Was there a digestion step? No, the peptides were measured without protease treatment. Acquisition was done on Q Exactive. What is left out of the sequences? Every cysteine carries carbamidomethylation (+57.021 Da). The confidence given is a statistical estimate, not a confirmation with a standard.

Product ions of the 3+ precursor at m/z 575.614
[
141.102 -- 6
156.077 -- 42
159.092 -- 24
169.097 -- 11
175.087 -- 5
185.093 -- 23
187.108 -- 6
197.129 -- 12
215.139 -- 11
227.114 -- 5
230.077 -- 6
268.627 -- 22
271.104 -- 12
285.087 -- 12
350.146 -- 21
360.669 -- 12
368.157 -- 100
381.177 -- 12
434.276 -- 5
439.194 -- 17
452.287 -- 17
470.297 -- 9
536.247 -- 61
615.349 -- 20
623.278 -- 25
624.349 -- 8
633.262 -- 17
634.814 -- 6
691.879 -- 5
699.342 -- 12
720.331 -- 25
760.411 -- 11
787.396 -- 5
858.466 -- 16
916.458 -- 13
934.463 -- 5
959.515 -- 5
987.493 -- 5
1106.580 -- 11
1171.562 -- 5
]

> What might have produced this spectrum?
EIKVYWDAPSPAPDH
Estimated probability: 99%

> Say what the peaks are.
internal-AP-CO: 141.102
y1: 156.077
imm(W): 159.092
internal-AP: 169.097
internal-PS: 185.093
a2: 215.139
y5 2+: 268.627
y2: 271.104
y3-H2O: 350.146
y7 2+: 360.669
y3: 368.157
internal-PAPD: 381.177
y4: 439.194
b4-H2O: 452.287
b4: 470.297
y5: 536.247
b5-H2O: 615.349
y6: 623.278
b11-H2O 2+: 634.814
y7: 720.331
b7-H2O: 916.458
b7: 934.463
b8-H2O: 987.493

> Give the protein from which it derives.
Ferric-chelate reductase 1 (FRRS1, Q8K385, Mus musculus), residues 125 to 139.

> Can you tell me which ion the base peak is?
At m/z 368.157: y3, corresponding to the last 3 residues (PDH), charge 1+.